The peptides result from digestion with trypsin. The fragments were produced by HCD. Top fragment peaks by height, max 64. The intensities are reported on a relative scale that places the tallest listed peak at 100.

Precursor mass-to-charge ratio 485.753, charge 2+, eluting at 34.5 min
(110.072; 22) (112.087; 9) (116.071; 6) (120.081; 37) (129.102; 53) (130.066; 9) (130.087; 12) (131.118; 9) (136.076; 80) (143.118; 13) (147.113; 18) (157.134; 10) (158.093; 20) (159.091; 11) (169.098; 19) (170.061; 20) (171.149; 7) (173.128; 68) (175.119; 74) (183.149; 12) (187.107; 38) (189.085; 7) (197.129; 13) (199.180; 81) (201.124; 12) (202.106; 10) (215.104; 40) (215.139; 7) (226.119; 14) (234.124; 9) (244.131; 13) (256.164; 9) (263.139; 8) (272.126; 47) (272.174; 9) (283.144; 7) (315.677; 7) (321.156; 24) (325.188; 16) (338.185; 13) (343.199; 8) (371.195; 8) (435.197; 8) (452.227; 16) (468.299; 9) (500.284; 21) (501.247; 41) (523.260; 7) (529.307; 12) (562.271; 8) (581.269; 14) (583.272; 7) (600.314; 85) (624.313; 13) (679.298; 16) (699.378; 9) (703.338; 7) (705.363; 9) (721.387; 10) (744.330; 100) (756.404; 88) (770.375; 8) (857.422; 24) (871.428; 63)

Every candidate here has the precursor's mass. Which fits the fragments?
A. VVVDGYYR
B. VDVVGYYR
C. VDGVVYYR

C, VDGVVYYR. Matching b and y ions: 4 for A, 6 for B and 10 for C.

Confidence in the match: confident
Fragment ions: 112.087 imm. R-NH3, 136.076 imm. Y, 158.093 y1-NH3, 175.119 y1, 187.107 a2, 215.104 b2, 244.131 a3, 256.164 internal GVV, 263.139 internal VY, 272.126 b3, 321.156 y2-NH3, 338.185 y2, 343.199 a4, 371.195 b4, 501.247 y3, 600.314 y4, 699.378 y5, 756.404 y6, 871.428 y7